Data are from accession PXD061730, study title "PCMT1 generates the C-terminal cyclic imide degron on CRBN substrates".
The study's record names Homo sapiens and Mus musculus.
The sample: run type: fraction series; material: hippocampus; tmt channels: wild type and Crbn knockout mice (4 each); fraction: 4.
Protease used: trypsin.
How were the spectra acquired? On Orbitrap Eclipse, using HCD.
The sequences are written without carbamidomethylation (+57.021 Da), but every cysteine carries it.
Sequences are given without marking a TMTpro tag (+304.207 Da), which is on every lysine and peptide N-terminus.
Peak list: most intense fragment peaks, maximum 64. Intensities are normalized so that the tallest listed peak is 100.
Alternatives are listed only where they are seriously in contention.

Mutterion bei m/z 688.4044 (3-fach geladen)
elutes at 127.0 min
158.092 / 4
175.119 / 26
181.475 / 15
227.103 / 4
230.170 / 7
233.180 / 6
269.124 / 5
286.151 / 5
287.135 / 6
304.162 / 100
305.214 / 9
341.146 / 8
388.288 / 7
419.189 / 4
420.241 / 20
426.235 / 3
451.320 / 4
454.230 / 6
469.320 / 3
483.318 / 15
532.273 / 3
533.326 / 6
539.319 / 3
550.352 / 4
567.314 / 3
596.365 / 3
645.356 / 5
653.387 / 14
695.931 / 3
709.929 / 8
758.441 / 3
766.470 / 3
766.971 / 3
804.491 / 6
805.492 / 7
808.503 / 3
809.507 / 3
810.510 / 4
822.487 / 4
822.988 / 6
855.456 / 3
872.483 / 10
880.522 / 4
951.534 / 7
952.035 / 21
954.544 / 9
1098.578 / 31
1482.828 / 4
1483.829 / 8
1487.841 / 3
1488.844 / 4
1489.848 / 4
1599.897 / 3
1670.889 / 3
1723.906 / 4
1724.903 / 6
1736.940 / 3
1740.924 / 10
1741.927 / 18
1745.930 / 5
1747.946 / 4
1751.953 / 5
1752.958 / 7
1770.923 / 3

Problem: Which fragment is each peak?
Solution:
y1 +R	175.119
y2 +E	304.162
y3 +D	419.189
y4 +L	532.273
y5 +L	645.356
y6 +L	758.441
y7 +N	872.483
y9 +PE	1098.578
y11^2 +LK	822.487
b1 +D	420.241
b2 +L	533.326
b3^2 +K	483.318
b5^2 +PE	596.365
b6^2 +N	653.387
b7^2 +L	709.929
b8^2 +L	766.470
b10^2 +LD	880.522
y1-NH3	158.092
y2-H2O	286.151
y2-NH3	287.135
y7-NH3	855.456
int(PE)	227.103
int(PEN)	341.146
int(PENL)	454.230
int(PENLL)	567.314
tag ion	305.214
b8^2 iso1	766.971
y11^2 iso1	822.988

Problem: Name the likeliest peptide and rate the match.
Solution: DLKPENLLLDER
Match confidence: strong